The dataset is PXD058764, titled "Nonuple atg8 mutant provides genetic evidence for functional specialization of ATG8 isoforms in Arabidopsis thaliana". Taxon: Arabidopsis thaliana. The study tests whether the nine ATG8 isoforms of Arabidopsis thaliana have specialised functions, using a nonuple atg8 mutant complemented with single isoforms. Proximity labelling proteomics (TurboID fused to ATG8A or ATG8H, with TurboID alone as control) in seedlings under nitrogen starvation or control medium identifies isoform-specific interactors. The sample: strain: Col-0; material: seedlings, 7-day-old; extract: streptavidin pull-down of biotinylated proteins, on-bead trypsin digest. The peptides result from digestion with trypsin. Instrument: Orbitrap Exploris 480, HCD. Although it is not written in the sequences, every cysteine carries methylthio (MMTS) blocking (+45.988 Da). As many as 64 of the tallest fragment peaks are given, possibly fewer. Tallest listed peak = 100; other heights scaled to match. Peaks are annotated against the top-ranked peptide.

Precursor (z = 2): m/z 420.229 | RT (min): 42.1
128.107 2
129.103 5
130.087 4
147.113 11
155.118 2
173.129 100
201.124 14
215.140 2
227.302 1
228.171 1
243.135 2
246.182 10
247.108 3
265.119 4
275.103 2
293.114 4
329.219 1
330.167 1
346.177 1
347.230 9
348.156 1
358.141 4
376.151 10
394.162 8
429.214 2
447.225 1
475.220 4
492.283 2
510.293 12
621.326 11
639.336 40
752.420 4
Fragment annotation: 147.11 is y1 | 246.18 is y2 | 347.23 is y3 | 510.29 is y4 | 639.34 is y5 | 752.42 is y6 | 201.12 is b2 | 330.17 is b3 | 129.10 is y1-18 | 130.09 is y1-17 | 228.17 is y2-18 | 329.22 is y3-18 | 492.28 is y4-18 | 621.33 is y5-18 | 475.22 is b4-18 | 173.13 is a2 | 215.14 is int LE-28 | 243.14 is int LE | 247.11 is int YT-18 | 265.12 is int YT | 275.10 is int EY-18 | 293.11 is int EY | 376.15 is int EYT-18 | 394.16 is int EYT
Assignment: SLEYTVK
Confidence in the match: 0.99
Mods: none
Intensity explained: 95%
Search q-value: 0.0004
Species: Arabidopsis thaliana